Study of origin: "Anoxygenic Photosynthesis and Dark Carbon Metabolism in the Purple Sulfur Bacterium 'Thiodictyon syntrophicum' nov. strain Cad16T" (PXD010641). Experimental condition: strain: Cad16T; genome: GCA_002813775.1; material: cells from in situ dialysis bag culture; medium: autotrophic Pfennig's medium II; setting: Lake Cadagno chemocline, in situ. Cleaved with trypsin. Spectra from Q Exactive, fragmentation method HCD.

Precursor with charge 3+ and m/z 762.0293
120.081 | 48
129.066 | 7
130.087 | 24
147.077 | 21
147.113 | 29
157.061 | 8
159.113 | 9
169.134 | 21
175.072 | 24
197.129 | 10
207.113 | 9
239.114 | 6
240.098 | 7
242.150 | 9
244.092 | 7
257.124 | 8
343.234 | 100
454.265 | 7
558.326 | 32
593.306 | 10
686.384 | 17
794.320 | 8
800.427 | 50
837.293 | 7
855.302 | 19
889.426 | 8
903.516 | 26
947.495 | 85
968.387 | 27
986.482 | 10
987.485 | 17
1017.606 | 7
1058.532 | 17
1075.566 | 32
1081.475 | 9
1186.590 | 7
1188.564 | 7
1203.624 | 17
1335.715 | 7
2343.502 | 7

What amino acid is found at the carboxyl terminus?
Lysine, written K.

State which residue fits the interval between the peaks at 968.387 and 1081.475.
With a residue mass of 113.084, leucine or isoleucine (L/I) matches the gap of 113.088.

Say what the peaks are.
147.113: y1
343.234: y3
558.326: y5
686.384: y6
800.427: y7
947.495: y8
1203.624: y10
175.072: b2
855.302: b8
968.387: b9
1081.475: b10
130.087: y1-NH3
454.265: y4-NH3
1058.532: y9-NH3
1186.590: y10-NH3
593.306: y10-H2O^2
157.061: b2-H2O
244.092: b3-H2O
837.293: b8-H2O
147.077: a2
169.134: PV-CO internal
197.129: PV internal
242.150: LQ internal
257.124: QQ internal
120.081: F immonium

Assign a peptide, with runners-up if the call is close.
SSSDSFEDLLQQFNQSQPVK - almost certain